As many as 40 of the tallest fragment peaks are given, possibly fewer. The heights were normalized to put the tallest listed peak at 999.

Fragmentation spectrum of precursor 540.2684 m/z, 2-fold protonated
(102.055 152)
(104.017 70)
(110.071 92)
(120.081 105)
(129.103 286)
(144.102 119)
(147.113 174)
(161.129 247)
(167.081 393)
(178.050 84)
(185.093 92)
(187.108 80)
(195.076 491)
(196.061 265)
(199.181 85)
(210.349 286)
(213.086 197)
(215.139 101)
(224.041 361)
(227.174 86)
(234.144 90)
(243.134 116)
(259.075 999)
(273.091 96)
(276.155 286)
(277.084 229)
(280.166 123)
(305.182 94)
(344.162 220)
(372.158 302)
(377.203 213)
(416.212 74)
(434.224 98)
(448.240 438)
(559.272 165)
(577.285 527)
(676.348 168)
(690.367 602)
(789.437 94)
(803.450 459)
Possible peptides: no confident match
Measured neutral mass: 1078.522 Da

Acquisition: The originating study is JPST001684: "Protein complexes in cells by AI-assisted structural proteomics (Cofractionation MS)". Sampled organism(s): Bacillus subtilis subsp. subtilis str. 168. Sample conditions: strain: 168. The proteins had been digested by trypsin. MS used: Q Exactive.